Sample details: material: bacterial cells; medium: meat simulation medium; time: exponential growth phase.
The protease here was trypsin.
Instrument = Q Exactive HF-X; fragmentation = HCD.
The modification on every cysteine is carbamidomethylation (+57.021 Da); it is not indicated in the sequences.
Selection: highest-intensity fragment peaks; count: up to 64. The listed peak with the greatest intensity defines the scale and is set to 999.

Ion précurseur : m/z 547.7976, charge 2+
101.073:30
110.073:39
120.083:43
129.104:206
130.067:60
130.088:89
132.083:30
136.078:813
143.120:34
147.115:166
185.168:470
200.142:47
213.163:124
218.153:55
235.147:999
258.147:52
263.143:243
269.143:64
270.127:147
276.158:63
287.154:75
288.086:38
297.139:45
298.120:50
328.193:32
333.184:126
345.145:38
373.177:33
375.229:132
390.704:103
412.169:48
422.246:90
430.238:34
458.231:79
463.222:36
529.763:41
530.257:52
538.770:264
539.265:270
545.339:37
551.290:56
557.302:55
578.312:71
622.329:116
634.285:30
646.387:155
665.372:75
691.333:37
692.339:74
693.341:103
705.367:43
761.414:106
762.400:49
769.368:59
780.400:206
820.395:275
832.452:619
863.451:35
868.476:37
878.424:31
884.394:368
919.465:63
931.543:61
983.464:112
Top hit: YVADTGIVEK, probability 99%
Calculated monoisotopic mass: 1093.5655 Da
Intensity explained: 45%
Bonds covered: 7 of 9
Taxon: Carnobacterium divergens
Precursor neutral mass: 1093.581 Da
Residues the ladder does not order: Y1-V2, G6-I7
Interpreted peaks:
129.10  y1-H2O+
130.09  y1-NH3+
136.08  imm(Y)
147.12  y1+
235.15  a2+
258.15  y2-H2O+
263.14  b2+
276.16  y2+
345.15  int ADTG
375.23  y3+
545.34  y5+
646.39  y6+
761.41  y7+
832.45  y8+
Further peaks fit a co-eluting peptide: IVDM(+15.99)AEGFAK (2+, m/z 548.78): b2+ 213.16, y2+ 218.15, b3+ 328.19, y4+ 422.25, y5+ 551.29, y6+ 622.33, y7+ 769.37, y8+ 884.39, y9+ 983.46